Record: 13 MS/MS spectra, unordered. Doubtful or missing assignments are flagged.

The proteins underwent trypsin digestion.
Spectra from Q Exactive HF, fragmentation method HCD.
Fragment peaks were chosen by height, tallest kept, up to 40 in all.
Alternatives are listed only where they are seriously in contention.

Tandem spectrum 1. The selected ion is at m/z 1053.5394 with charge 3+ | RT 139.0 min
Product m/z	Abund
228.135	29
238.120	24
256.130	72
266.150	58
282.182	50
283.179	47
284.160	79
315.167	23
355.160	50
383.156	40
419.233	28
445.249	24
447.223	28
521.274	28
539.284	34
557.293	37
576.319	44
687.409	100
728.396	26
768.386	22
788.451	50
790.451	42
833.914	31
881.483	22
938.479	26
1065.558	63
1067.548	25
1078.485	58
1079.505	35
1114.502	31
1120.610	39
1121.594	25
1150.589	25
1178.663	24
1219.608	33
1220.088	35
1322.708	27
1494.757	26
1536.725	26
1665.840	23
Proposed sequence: QAPGKGLEWIGEINPDSSTINYTPSLKDK
Conf.: 0.30
Next best: QAPGKGLEWIGEIDPNSSTINYTPSLKDK - 0.30
Assignments (best match):
y6: 687.409
y7: 788.451
y9: 1065.558
y10: 1178.663
y15: 1665.840
b6: 539.284
y17-17^2: 938.479
b6-18: 521.274
int PGK: 283.179

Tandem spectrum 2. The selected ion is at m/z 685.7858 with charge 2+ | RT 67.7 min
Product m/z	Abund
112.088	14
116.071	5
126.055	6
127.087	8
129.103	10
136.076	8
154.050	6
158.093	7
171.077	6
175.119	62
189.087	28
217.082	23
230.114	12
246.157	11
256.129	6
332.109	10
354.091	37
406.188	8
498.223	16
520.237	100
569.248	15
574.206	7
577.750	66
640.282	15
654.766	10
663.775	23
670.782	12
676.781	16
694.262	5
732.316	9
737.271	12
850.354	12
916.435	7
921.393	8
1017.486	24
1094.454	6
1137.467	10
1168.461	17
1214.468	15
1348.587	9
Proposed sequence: unassigned

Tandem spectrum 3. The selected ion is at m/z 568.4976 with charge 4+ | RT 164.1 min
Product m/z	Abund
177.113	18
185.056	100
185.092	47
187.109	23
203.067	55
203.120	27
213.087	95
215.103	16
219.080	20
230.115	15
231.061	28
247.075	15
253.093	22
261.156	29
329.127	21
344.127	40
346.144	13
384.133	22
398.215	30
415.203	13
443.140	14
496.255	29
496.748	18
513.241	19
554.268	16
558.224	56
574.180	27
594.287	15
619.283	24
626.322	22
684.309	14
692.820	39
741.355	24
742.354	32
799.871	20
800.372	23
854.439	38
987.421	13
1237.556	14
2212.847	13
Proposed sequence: DDPDMVDVFMDHLDIDHNK
Conf.: 0.99
Modifications: none
Assignments:
y2: 261.156
y3: 398.215
y4: 513.241
y5: 626.322
y6: 741.355
y7: 854.439
y8^2: 496.255
y10: 1237.556
y10^2: 619.283
y11^2: 692.820
y12^2: 742.354
y13^2: 799.871
b2: 231.061
b4: 443.140
b5: 574.180
y11-17^2: 684.309
a2: 203.067
int DP-28: 185.092
int VD-28: 187.109
int DP: 213.087
int VD: 215.103
int DM-28: 219.080
int DM: 247.075
int DH: 253.093
int PDM: 344.127
int DMV: 346.144
int MDH: 384.133
int PDMVD: 558.224
y13^2 M+1: 800.372

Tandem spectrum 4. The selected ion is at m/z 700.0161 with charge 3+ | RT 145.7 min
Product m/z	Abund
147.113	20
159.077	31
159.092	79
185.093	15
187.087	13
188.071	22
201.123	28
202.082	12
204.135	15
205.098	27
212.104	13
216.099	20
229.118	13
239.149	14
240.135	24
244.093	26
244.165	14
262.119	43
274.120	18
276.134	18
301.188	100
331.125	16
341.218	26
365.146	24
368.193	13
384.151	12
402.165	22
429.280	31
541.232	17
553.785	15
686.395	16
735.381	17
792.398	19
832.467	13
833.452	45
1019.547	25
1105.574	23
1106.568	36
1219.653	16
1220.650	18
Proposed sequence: ASQDINSYLSWFQQ(+0.98)KPGK
Conf.: 0.50
Next best: ASQDINSYLSWFQ(+0.98)QKPGK - 0.50
Assignments (best match):
y1: 147.113
y2: 204.135
y3: 301.188
y4: 429.280
y6: 686.395
y7: 833.452
y8: 1019.547
y9: 1106.568
y9^2: 553.785
y10: 1219.653
y12^2: 735.381
y13^2: 792.398
b2: 159.077
b4: 402.165
b4-18: 384.151
int LS: 201.123
int NS: 202.082
int SQ: 216.099
int DI: 229.118
int QD: 244.093
int SW: 274.120
int FQ: 276.134
int SQD: 331.125
int NSY: 365.146
immonium W: 159.092
y10 M+1: 1220.650

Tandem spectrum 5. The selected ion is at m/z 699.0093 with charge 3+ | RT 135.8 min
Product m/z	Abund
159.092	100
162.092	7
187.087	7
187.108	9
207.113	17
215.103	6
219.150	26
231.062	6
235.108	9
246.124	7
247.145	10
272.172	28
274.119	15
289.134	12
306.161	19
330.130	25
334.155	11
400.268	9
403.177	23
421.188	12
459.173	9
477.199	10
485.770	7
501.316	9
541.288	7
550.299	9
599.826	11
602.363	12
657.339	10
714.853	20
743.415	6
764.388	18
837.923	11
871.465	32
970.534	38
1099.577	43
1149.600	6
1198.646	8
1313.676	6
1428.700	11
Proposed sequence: unassigned

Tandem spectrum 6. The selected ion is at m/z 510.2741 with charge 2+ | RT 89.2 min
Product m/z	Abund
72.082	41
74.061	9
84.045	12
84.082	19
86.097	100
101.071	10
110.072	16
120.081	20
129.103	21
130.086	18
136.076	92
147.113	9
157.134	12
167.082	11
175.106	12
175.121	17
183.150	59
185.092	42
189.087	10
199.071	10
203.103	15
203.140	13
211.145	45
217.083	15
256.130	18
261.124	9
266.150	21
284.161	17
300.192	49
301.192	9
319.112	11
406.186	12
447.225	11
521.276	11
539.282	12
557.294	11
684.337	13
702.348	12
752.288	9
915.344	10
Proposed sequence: TTAPSVYPLA
Conf.: 0.80
Assignments:
y2: 203.140
y3: 300.192
b2: 203.103
b6: 557.294
b2-18: 185.092
b3-18: 256.130
b6-18: 539.282
b7-18: 702.348
a1: 74.061
a2: 175.106
int PL-28: 183.150
int PL: 211.145
int YP: 261.124
int PSV-18: 266.150
int PSV: 284.161
int PSVY: 447.225
immonium V: 72.082
immonium L/I: 86.097
immonium Y: 136.076

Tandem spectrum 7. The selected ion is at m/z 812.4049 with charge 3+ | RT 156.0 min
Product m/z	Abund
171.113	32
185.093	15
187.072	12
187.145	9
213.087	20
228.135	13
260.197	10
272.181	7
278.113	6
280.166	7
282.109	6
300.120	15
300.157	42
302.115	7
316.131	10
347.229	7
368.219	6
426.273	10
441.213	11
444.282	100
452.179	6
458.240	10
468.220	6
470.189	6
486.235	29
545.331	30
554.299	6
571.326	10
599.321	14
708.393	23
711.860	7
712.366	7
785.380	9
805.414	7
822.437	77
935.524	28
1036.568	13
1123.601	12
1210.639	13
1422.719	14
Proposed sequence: GLEWIGEIN(+0.98)PN(+0.98)SSTINYTPSLK
Conf.: 0.90
Modifications: deamidation on N9 and deamidation on N11
Assignments:
y2: 260.197
y3: 347.229
y4: 444.282
y5: 545.331
y6: 708.393
y7: 822.437
y8: 935.524
y9: 1036.568
y10: 1123.601
y11: 1210.639
y13: 1422.719
y13^2: 711.860
b2: 171.113
b3: 300.157
b4: 486.235
b5: 599.321
b7: 785.380
y4-18: 426.273
y7-17: 805.414
b4-18: 468.220
a4: 458.240
a5: 571.326
int PS: 185.093
int GE: 187.072
int N(+0.98)P: 213.087
int IN: 228.135
int NY: 278.113
int PN(+0.98)S-18: 282.109
int PN(+0.98)S: 300.120
int EW: 316.131
y13^2 M+1: 712.366

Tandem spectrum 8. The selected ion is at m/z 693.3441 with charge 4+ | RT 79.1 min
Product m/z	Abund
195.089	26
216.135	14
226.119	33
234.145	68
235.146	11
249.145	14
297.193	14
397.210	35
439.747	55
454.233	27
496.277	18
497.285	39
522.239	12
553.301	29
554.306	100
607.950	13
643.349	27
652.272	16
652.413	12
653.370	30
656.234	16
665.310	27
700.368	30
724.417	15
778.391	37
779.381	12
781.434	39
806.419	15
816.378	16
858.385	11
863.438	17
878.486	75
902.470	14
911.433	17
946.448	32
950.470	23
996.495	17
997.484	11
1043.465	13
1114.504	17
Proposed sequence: GHN(+0.98)GLQGLPGIAGHHGDQGAPGSVGPAGPR as its M+1 isotope
Conf.: 0.60
Assignments:
y5: 497.285
y5^2: 249.145
y6: 554.306
y7: 653.370
y22^2: 996.495
b2: 195.089
b7: 665.310
b8: 778.391
int GAP: 226.119

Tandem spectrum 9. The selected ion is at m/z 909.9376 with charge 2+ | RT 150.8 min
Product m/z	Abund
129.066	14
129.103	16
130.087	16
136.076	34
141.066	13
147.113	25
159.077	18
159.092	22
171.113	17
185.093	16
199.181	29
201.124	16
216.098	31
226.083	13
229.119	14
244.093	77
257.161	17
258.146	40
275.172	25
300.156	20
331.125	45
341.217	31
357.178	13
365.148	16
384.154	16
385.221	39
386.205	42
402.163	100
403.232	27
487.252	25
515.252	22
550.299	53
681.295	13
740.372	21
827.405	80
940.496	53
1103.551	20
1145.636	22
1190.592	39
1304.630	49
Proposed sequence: ASENIYSNLAW(+3.99)YQQK
Conf.: 0.85
Modifications: oxidation to kynurenine on W11
Assignments:
y1: 147.113
y2: 275.172
y3: 403.232
y6: 827.405
y7: 940.496
y10: 1304.630
b2: 159.077
b4: 402.163
b5: 515.252
y1-18: 129.103
y1-17: 130.087
y2-18: 257.161
y2-17: 258.146
y3-18: 385.221
y3-17: 386.205
b2-18: 141.066
b4-18: 384.154
a5: 487.252
int EN-28: 216.098
int EN-18: 226.083
int EN: 244.093
int SEN: 331.125
int ENI: 357.178
int YSN: 365.148
immonium Y: 136.076
immonium W: 159.092

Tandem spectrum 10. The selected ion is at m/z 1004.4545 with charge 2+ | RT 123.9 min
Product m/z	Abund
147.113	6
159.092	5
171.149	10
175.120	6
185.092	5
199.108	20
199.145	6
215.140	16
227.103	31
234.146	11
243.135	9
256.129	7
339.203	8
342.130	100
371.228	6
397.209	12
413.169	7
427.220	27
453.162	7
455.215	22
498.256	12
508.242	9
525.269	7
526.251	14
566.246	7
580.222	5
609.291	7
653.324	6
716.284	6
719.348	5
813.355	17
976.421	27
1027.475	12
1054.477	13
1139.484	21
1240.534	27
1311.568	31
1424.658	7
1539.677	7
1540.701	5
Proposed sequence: LEPEDIATYYC(+57.02)QQYSK
Conf.: 0.99
Modifications: carbamidomethylation on C11
Assignments:
y1: 147.113
y2: 234.146
y3: 397.209
y4: 525.269
y5: 653.324
y6: 813.355
y7: 976.421
y8: 1139.484
y9: 1240.534
y10: 1311.568
y11: 1424.658
y12: 1539.677
b2: 243.135
y4-17: 508.242
b5-18: 566.246
a2: 215.140
int PED: 342.130
int PEDI: 455.215
int PEDIA: 526.251
int YC(+57.02)QQ: 580.222

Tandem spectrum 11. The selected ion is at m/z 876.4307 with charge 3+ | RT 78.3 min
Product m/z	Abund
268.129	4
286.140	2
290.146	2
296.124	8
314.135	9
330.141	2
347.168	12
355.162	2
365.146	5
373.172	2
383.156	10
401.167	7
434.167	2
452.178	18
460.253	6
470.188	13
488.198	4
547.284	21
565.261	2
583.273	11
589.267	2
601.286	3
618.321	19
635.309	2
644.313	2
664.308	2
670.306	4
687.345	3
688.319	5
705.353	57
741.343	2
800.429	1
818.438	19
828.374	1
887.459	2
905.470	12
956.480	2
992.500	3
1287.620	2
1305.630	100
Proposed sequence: LLGTRC(+57.02)DIQM(+15.99)TQTTSSLSASLGDR
Conf.: 0.90
Modifications: carbamidomethylation on C6 and oxidation on M10
Assignments:
y2: 290.146
y3: 347.168
y4: 460.253
y5: 547.284
y6: 618.321
y7: 705.353
y8: 818.438
y9: 905.470
y10: 992.500
b11: 1305.630
y3-17: 330.141
y7-18: 687.345
y8-18: 800.429
y9-18: 887.459
b11-18: 1287.620
b11-18^2: 644.313
int LGD: 286.140
int SLGD: 373.172

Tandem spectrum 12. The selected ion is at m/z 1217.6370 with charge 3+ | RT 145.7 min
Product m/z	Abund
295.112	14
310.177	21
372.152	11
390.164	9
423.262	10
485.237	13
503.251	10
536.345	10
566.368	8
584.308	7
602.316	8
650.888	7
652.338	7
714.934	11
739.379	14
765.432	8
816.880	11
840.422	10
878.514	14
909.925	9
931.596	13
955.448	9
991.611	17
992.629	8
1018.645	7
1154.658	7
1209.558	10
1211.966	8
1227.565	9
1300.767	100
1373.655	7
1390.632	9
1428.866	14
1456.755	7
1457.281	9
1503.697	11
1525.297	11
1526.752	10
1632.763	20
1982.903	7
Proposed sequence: SSQSIVHTNGNTYLEWYLQKPGQSPK(+58.01)LLIYK
Conf.: 0.15
Next best: SSQSIVHTNGNTYLEWYLQK(+58.01)PGQSPKLLIYK - 0.15
Assignments (best match):
y2: 310.177
y3: 423.262
y4: 536.345
y24^2: 1456.755
y25^2: 1525.297
b4: 390.164
b5: 503.251
b6: 602.316
b7: 739.379
b8: 840.422
b4-18: 372.152
b5-18: 485.237
b6-18: 584.308
b12-17: 1209.558
precursor-17^3: 1211.966

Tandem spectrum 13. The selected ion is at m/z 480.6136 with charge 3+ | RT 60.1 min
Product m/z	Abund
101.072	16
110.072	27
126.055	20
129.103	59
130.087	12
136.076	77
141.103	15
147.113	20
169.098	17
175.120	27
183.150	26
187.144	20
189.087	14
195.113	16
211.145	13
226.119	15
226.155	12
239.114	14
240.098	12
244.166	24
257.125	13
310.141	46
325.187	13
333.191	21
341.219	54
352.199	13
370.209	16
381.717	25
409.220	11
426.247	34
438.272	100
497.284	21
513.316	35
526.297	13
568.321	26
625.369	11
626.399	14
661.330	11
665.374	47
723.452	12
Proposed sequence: PAAPPTKPEIPPPK
Conf.: 0.90
Modifications: none
Assignments:
y1: 147.113
y2: 244.166
y3: 341.219
y4: 438.272
b2: 169.098
y1-18: 129.103
y1-17: 130.087
y2-18: 226.155
a2: 141.103